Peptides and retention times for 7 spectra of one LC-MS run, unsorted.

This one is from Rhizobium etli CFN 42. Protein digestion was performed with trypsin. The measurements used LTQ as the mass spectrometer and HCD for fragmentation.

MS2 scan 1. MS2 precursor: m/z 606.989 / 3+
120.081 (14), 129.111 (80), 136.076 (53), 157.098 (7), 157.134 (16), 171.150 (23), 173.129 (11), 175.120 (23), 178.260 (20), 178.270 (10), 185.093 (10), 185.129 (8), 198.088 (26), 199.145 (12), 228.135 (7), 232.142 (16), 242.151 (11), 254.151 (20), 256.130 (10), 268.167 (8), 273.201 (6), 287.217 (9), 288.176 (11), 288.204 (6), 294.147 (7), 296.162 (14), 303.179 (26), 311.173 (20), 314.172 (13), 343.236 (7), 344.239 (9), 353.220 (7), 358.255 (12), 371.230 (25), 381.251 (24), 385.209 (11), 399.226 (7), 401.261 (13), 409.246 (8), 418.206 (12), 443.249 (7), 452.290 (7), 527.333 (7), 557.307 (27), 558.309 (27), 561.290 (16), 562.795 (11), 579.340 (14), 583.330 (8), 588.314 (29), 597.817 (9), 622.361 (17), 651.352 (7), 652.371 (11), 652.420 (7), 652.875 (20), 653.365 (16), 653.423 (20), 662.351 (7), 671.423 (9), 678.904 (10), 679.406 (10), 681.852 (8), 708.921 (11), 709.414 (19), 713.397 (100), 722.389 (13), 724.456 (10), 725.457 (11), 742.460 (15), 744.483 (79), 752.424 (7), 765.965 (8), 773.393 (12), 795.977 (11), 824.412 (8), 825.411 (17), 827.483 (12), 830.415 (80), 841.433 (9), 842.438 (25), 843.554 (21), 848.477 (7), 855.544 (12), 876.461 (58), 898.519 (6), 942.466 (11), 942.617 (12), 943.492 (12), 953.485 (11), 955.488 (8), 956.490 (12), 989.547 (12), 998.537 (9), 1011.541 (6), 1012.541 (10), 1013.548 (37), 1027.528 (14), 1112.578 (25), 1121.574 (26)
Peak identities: 136.076 (immonium Y) | 175.120 (y1) | 228.135 (int(LGG)) | 303.179 (y2) | 371.230 (int(ALSV)) | 418.206 (y3) | 527.333 (b5) | 588.314 (y5) | 713.397 (b7) | 773.393 (y7) | 830.415 (y8) | 876.461 (b8) | 943.492 (y9) | 989.547 (b9)
Proposed sequence: RALSVADYLGGQGIDQR
Match confidence: almost certain
tR = 112.9 min

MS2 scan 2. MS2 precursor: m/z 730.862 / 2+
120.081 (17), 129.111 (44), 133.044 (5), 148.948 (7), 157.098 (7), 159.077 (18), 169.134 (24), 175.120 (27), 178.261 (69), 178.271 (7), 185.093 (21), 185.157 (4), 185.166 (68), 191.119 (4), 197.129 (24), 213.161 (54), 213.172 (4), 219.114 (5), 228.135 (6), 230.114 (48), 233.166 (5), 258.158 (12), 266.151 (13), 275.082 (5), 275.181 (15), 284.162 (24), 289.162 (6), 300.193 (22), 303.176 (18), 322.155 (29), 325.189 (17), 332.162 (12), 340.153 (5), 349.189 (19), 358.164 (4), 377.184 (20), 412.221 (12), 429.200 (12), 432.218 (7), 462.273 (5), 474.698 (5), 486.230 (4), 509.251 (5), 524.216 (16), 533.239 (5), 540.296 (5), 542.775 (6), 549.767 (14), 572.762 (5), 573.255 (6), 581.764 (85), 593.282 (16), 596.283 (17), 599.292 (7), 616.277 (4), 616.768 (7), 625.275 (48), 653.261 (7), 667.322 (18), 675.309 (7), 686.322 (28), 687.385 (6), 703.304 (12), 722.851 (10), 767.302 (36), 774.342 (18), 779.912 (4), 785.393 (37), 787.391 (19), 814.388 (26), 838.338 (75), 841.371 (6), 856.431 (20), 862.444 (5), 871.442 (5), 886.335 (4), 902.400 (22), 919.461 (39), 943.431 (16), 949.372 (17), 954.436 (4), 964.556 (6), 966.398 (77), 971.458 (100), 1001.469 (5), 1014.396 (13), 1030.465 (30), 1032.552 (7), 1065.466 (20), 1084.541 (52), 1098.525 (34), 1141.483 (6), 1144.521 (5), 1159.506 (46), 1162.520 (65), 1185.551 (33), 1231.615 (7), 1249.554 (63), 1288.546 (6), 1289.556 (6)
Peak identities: 120.081 (immonium F) | 159.077 (b2) | 175.120 (y1) | 230.114 (b3) | 349.189 (a4) | 377.184 (b4) | 486.230 (y9(2+)) | 542.775 (y10(2+)) | 599.292 (y5) | 686.322 (y6) | 785.393 (y7) | 856.431 (y8) | 919.461 (b10) | 954.436 (y9-NH3) | 971.458 (y9) | 1084.541 (y10) | 1231.615 (y11)
Proposed sequence: SAAFLDAVSGTHER
Match confidence: almost certain
Likely interfering peptide: IVSPVQANESDM(ox)R [z=2] - 213.161 (b2) | 300.193 (b3) | 322.155 (y2) | 524.216 (y4) | 653.261 (y5) | 767.302 (y6) | 838.338 (y7) | 966.398 (y8) | 1065.466 (y9) | 1162.520 (y10) | 1249.554 (y11)
tR = 68.1 min

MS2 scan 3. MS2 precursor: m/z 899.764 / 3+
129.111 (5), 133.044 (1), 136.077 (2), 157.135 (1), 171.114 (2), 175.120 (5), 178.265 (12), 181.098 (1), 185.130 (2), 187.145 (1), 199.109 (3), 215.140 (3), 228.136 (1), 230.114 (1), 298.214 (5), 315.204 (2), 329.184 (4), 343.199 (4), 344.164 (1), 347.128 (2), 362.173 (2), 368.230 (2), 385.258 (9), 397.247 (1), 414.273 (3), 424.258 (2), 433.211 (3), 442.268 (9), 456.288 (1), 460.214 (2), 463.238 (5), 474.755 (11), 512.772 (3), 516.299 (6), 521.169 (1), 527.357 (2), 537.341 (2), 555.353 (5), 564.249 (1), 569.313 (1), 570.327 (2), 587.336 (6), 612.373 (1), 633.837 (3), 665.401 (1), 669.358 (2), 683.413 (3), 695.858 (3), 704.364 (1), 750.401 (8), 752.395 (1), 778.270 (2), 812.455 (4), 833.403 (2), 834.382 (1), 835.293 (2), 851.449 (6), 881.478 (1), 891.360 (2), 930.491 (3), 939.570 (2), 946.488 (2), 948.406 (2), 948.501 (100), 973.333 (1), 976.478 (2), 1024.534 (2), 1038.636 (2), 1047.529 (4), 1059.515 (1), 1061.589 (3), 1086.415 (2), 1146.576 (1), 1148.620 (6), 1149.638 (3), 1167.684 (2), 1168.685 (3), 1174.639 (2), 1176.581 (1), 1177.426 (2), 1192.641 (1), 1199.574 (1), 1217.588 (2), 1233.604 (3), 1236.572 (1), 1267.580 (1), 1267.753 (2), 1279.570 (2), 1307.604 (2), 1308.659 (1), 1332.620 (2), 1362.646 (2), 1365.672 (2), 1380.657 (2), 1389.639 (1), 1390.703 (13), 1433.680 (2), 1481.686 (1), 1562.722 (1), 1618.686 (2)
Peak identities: 133.044 (immonium C(cam)) | 136.077 (immonium Y) | 171.114 (int(AV)) | 175.120 (y1) | 181.098 (int(PT-H2O)) | 187.145 (a2) | 199.109 (int(PT)) | 215.140 (b2) | 228.136 (int(GAV)) | 230.114 (int(TGA)) | 315.204 (a4) | 329.184 (int(TGAV)) | 343.199 (b4) | 344.164 (int(PTY-H2O)) | 362.173 (int(PTY)) | 368.230 (y3-NH3) | 385.258 (y3) | 414.273 (a5) | 424.258 (b5-H2O) | 433.211 (int(PTYA)) | 442.268 (b5) | 474.755 (y8(2+)) | 516.299 (y4) | 527.357 (a6) | 537.341 (b6-H2O) | 555.353 (b6) | 564.249 (int(PTYAM)) | 587.336 (y5) | 612.373 (b7) | 665.401 (b8-H2O) | 683.413 (b8) | 750.401 (y6) | 812.455 (b9) | 851.449 (y7) | 881.478 (b10-H2O) | 930.491 (y8-H2O) | 948.501 (y8) | 1059.515 (b11) | 1061.589 (y9) | 1148.620 (y10) | 1199.574 (b13-H2O) | 1217.588 (b13) | 1308.659 (y11) | 1332.620 (b14) | 1365.672 (y12) | 1389.639 (b15) | 1618.686 (b17-H2O)
Proposed sequence: LTGAVLGAESC(cam)GTDGC(cam)SIPTYAMPLR
Match confidence: almost certain
tR = 155.2 min

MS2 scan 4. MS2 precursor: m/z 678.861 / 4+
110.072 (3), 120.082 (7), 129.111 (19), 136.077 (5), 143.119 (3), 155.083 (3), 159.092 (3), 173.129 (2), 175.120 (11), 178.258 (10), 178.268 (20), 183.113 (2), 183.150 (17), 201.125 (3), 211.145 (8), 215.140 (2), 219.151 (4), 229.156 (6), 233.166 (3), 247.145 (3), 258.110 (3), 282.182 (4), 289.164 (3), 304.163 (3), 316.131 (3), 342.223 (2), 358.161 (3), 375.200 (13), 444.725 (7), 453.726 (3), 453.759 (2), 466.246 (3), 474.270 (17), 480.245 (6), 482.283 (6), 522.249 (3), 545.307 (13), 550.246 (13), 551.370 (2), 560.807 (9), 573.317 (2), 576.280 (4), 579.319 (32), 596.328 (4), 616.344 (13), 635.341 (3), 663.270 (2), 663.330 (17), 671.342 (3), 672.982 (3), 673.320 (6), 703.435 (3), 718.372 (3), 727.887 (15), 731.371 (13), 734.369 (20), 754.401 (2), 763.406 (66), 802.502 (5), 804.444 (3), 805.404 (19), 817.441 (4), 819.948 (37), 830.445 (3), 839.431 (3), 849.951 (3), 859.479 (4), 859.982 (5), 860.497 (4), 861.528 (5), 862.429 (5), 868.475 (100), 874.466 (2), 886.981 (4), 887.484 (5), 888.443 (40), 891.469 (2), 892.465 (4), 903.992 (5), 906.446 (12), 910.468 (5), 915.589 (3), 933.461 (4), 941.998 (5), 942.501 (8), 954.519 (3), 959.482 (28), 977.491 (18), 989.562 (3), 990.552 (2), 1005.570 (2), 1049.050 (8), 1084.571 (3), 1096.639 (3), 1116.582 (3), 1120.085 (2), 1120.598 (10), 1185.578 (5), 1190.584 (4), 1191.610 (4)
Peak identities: 110.072 (immonium H) | 175.120 (y1) | 183.113 (a2) | 183.150 (int(PL-CO)) | 211.145 (int(PL)) | 258.110 (int(DAA)) | 282.182 (int(APL)) | 304.163 (y2) | 358.161 (int(EEV)) | 375.200 (y3) | 444.725 (b9-H2O(2+)) | 453.726 (b9(2+)) | 474.270 (y4) | 480.245 (y9(2+)) | 522.249 (a5) | 545.307 (y5) | 550.246 (b5) | 551.370 (int(PLAIR)) | 579.319 (y16(3+)) | 616.344 (y6) | 635.341 (a6) | 663.330 (b6) | 671.342 (y12(2+)) | 727.887 (y13(2+)) | 731.371 (y7) | 734.369 (b7) | 754.401 (y14-H2O(2+)) | 763.406 (y14(2+)) | 804.444 (b16-NH3(2+)) | 805.404 (b8) | 819.948 (y15(2+)) | 830.445 (y8) | 868.475 (y16(2+)) | 888.443 (b9-H2O) | 903.992 (y17(2+)) | 906.446 (b9) | 941.998 (b18(2+)) | 942.501 (b18(2+) 13C) | 954.519 (y18(2+)) | 959.482 (y9) | 977.491 (b10) | 1049.050 (b20(2+)) | 1084.571 (b21(2+)) | 1120.085 (b22(2+)) | 1185.578 (y11)
Proposed sequence: (pyro)-QVAMHIAATAPLAIRPEEVDAAVAER
Match confidence: almost certain
tR = 155.3 min

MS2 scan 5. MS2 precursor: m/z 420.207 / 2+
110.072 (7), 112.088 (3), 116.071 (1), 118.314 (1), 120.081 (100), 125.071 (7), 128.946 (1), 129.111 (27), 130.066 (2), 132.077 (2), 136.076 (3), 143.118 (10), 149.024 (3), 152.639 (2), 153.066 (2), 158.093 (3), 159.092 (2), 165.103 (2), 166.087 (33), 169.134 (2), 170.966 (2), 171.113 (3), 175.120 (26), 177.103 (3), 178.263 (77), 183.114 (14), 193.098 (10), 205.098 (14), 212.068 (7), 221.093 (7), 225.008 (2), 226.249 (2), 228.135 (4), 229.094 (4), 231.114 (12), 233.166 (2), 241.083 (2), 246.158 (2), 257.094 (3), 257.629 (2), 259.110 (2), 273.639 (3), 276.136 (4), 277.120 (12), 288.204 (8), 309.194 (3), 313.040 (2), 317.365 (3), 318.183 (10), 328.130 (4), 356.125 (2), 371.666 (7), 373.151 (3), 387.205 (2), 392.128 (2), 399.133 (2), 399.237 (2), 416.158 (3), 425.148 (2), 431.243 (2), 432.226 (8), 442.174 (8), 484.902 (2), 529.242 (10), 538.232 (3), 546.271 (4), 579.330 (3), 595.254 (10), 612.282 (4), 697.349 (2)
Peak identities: 120.081 (immonium F) | 166.087 (y1) | 177.103 (a2) | 205.098 (b2) | 276.136 (y2-H2O) | 277.120 (y2-NH3) | 318.183 (b3) | 432.226 (b4) | 529.242 (b5-NH3) | 546.271 (b5)
Proposed sequence: FGINNQF
Match confidence: highly likely
tR = 119.7 min

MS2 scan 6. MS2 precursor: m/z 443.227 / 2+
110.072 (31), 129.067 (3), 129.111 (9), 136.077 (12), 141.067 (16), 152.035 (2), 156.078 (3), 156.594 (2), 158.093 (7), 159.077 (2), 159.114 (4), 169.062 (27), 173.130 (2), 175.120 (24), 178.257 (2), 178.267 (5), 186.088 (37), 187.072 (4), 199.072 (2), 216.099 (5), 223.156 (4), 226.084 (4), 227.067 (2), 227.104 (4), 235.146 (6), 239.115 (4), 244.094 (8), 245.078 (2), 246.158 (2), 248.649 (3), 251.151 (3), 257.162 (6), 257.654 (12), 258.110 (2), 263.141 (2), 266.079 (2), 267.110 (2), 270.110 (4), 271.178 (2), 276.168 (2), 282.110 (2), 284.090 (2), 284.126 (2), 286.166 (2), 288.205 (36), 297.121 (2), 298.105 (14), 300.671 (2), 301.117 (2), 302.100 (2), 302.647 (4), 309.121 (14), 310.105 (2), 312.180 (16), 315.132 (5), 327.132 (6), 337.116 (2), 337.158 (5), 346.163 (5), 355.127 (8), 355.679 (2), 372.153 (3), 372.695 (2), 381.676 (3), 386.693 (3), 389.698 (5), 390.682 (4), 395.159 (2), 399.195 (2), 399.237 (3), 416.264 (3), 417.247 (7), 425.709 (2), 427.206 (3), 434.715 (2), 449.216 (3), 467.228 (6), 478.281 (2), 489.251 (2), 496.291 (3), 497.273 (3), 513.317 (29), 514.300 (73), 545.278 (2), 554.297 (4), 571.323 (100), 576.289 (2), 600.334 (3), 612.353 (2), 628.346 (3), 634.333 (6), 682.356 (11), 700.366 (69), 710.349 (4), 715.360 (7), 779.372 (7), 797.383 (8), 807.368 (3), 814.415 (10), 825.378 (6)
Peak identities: 158.093 (a2) | 159.077 (int(EG-CO)) | 169.062 (b2-NH3) | 175.120 (y1) | 186.088 (b2) | 187.072 (int(EG)) | 216.099 (int(NE-CO)) | 226.084 (int(NE-H2O)) | 227.104 (int(PE)) | 244.094 (int(NE)) | 248.649 (y4-H2O(2+)) | 257.654 (y4(2+)) | 271.178 (y2-NH3) | 284.126 (int(EGP)) | 286.166 (y5(2+)) | 288.205 (y2) | 297.121 (b3-H2O) | 298.105 (b3-NH3) | 301.117 (int(NEG)) | 315.132 (b3) | 355.127 (b4-NH3) | 372.153 (b4) | 399.195 (y7-NH3(2+)) | 399.237 (y3-H2O) | 417.247 (y3) | 434.715 (parent-NH3(2+)) | 496.291 (y4-H2O) | 497.273 (y4-NH3) | 514.300 (y4) | 554.297 (y5-NH3) | 571.323 (y5) | 682.356 (y6-H2O) | 700.366 (y6) | 797.383 (y7-NH3) | 814.415 (y7)
Proposed sequence: ANEGPELR
Match confidence: almost certain
tR = 35.9 min

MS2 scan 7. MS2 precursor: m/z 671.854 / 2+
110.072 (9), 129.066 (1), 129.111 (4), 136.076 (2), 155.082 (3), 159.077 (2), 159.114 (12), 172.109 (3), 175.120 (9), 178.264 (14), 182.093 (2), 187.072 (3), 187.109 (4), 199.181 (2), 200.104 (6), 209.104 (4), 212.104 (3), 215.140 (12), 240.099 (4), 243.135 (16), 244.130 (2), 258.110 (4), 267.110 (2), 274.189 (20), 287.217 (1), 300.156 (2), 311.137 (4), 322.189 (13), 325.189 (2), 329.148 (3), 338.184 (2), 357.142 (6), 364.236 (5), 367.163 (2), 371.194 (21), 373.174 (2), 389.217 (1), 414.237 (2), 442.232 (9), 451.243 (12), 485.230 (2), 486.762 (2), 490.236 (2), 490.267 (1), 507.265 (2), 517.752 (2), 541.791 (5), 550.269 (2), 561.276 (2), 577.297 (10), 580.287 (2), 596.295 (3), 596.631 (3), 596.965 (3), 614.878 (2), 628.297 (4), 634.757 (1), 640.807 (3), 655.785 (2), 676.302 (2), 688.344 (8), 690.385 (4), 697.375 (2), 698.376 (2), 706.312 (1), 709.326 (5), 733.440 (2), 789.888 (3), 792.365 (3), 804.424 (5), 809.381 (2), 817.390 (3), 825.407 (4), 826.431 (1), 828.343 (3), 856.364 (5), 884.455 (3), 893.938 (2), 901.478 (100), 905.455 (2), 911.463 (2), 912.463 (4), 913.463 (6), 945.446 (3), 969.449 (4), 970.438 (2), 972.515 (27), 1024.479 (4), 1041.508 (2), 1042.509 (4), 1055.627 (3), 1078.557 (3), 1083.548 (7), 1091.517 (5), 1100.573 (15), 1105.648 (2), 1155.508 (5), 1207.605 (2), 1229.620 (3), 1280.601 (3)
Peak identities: 172.109 (int(QA-CO)) | 175.120 (y1) | 200.104 (int(QA)) | 212.104 (int(PN)) | 215.140 (a2) | 240.099 (int(EQ-H2O)) | 243.135 (b2) | 258.110 (int(EQ)) | 274.189 (y2) | 311.137 (int(EQA-H2O)) | 325.189 (int(PNL)) | 329.148 (int(EQA)) | 371.194 (b3) | 389.217 (y3) | 414.237 (a4) | 442.232 (b4) | 451.243 (y8(2+)) | 486.762 (y9(2+)) | 490.267 (y4) | 541.791 (y10-H2O(2+)) | 577.297 (y5) | 628.297 (int(PNLSTD)) | 690.385 (y6) | 804.424 (y7) | 884.455 (y8-NH3) | 901.478 (y8) | 972.515 (y9) | 1083.548 (y10-NH3) | 1100.573 (y10) | 1229.620 (y11)
Proposed sequence: IEQAPNLSTDVR
Match confidence: almost certain
Likely interfering peptide: SVGELM(ox)ENQYR [z=2] - 187.109 (b2) | 244.130 (b3) | 338.184 (y2) | 373.174 (b4) | 580.287 (y4) | 709.326 (y5) | 856.364 (y6) | 969.449 (y7) | 1155.508 (y9)
tR = 75.5 min